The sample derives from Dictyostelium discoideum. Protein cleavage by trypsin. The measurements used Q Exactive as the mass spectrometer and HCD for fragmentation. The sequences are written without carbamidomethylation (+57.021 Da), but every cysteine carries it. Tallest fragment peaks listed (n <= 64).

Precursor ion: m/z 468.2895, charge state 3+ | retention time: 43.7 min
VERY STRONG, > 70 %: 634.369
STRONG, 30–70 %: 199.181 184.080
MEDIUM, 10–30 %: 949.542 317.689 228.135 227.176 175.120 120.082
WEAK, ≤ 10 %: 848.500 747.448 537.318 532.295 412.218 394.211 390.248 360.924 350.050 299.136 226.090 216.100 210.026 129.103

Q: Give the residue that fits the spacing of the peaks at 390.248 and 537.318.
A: The interval measures 147.070 and matches phenylalanine (F), residue mass 147.068.

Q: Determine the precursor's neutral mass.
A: 1401.847 Da. Working: subtract the proton mass 1.00728 from the m/z, then multiply by 3.

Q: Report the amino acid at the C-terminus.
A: Arginine, R.

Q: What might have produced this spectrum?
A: IIINTTIPFSKR 0.99

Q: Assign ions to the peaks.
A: 634.37 y5, 199.18 a2, 175.12 y1, 227.18 b2, 949.54 y8, 228.14 int IN, 317.69 y5++, 120.08 imm(F), 537.32 y4, 390.25 y3, 848.50 y7, 216.10 int NT, 532.30 y9++, 747.45 y6